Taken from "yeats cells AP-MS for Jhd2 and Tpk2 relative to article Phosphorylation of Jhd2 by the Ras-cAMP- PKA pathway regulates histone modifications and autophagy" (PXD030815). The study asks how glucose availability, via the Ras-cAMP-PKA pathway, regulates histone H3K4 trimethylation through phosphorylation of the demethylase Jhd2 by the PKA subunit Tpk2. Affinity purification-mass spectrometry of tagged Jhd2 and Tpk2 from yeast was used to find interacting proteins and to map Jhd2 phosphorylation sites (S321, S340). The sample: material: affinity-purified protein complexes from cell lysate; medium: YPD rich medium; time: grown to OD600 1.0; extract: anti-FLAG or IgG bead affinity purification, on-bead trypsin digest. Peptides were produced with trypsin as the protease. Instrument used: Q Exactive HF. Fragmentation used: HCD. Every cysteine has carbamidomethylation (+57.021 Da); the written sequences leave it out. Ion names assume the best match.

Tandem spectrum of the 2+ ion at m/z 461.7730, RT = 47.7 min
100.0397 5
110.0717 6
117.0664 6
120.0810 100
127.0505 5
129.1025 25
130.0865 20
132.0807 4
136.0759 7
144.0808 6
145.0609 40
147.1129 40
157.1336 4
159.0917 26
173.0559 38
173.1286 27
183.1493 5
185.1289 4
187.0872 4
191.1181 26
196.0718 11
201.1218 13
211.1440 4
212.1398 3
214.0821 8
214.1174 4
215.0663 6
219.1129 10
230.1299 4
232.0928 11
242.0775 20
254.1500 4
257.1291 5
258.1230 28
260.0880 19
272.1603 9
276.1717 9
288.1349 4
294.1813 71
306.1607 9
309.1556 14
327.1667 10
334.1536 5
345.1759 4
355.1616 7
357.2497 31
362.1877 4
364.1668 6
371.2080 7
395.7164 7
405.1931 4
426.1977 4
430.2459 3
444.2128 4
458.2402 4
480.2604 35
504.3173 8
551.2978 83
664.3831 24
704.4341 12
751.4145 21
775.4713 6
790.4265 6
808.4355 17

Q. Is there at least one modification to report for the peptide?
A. Modifications to report: none.

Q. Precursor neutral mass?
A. The expression (m/z − 1.00728) × 2 evaluates to 921.531 Da.

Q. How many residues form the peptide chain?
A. Length: 8 residues.

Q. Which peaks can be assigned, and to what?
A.
| m/z | ion |
|---|---|
| 147.11 | y1 +K |
| 357.25 | y3 +PL |
| 504.32 | y4 +F |
| 704.43 | y6 +SL |
| 775.47 | y7 +A |
| 219.11 | b2 +FA |
| 129.10 | y1-H2O |
| 130.09 | y1-NH3 |
| 288.13 | b3-H2O |
| 191.12 | a2 |
| 254.15 | int. ASL-H2O |
| 272.16 | int. ASL |
| 120.08 | imm. F |

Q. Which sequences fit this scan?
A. {"FASLFPLK": "secure, 98%"}

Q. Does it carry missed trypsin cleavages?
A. Missed sites: 0.